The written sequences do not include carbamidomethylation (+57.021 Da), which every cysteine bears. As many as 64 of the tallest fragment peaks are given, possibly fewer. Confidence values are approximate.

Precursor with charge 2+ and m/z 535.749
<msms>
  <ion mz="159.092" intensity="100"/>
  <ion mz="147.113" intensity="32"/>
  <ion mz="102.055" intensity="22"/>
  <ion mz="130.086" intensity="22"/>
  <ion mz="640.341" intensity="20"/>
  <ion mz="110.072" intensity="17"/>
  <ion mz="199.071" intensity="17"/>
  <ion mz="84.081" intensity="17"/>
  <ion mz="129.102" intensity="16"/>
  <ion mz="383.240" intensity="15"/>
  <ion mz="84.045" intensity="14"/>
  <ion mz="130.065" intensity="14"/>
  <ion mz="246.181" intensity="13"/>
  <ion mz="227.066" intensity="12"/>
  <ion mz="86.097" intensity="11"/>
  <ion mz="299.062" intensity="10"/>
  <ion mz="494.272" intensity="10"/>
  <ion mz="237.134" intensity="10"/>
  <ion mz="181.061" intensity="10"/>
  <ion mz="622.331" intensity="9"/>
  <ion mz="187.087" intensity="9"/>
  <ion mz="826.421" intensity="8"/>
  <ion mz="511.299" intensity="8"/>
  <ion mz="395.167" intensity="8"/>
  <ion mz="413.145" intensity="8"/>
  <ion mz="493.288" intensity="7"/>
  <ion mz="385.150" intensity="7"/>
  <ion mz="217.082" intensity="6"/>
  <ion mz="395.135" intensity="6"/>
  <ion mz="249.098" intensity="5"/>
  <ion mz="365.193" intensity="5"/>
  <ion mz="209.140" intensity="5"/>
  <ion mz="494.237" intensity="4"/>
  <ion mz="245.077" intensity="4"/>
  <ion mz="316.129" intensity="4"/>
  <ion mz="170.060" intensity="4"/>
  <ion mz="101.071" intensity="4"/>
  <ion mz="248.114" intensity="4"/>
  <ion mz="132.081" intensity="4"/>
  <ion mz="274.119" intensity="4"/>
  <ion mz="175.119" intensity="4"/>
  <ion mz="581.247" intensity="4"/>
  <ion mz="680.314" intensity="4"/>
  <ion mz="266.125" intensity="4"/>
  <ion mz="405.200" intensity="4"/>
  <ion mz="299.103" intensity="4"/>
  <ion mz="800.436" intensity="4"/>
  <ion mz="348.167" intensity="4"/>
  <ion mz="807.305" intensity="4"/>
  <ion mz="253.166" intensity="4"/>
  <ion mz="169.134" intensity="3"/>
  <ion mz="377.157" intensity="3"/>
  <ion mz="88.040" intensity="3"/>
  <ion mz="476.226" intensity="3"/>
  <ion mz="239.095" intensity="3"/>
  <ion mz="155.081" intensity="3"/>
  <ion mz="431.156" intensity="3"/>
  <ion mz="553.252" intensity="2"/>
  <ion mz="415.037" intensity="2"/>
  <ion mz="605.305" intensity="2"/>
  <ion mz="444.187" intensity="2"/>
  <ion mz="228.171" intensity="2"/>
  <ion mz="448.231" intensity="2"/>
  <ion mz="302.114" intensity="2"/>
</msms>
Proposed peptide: EDWEQHVK
Confidence: 99%
Could also be: none close
Elemental formula: C47H67N13O16; Calculated monoisotopic mass: 1069.4829 Da; Share of listed intensity explained: 75%; Cleavages seen: 6 of 7; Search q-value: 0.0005; Precursor neutral mass: 1069.483 Da; Stretches of unproven order: E1-D2
Ions assigned: {"imm(E-H2O)": 84.045, "imm(K-NH3)": 84.081, "imm(D)": 88.040, "imm(Q)": 101.071, "a1+": 102.055, "imm(H)": 110.072, "y1-H2O+": 129.102, "y1-NH3+": 130.086, "y1+": 147.113, "imm(W)": 159.092, "internal HV-CO": 209.140, "a2+": 217.082, "b2-H2O+": 227.066, "y2-H2O+": 228.171, "internal HV": 237.134, "b2+": 245.077, "y2+": 246.181, "internal QH": 266.125, "internal DW-CO": 274.119, "internal DW": 302.114, "internal WE": 316.129, "internal QHV": 365.193, "internal EQH-H2O": 377.157, "y3+": 383.240, "internal EQH": 395.167, "y6-NH3++": 405.200, "b3-H2O+": 413.145, "b3+": 431.156, "internal WEQ": 444.187, "y4-H2O+": 493.288, "internal EQHV": 494.237, "y4-NH3+": 494.272, "y4+": 511.299, "internal WEQH": 581.247, "y5-H2O+": 622.331, "y5+": 640.341, "b6-H2O+": 807.305, "y6+": 826.421}

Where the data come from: Proteins were cut into peptides with trypsin. Measured on Q Exactive.